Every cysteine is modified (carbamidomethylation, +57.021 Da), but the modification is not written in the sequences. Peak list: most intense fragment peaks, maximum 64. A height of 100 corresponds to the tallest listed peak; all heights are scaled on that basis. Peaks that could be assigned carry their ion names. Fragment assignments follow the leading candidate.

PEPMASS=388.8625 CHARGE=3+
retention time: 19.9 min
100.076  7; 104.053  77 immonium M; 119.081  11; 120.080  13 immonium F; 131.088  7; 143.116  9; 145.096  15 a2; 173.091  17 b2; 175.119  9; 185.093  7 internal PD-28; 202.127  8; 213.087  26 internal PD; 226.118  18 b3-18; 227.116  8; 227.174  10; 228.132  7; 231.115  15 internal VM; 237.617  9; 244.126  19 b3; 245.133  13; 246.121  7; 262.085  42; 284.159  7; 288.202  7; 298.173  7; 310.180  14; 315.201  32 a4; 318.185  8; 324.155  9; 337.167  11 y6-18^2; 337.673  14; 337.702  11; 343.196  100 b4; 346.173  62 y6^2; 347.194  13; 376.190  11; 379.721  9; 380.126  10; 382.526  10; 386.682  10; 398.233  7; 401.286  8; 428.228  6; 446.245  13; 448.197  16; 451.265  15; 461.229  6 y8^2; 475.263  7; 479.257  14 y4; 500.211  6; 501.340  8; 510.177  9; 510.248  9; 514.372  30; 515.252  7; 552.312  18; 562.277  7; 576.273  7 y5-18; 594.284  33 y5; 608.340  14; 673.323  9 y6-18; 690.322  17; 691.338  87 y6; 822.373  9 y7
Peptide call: ATAVMPDGQFK
Certainty: firm, 99%
PTMs: none; Error: +1.0 ppm; Bond coverage: 6 of 10; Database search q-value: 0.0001; From protein: Peroxiredoxin-1 (PRDX1, Q06830); Protein positions: 17-27; Organism: Homo sapiens

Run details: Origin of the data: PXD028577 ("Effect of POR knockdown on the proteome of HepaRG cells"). Material from Homo sapiens was analysed. Conditions of this sample: strain: HepaRG; material: differentiated HepaRG cells. Proteins were cut into peptides with trypsin. The instrument used was 6550 iFunnel Q-TOF LC/MS.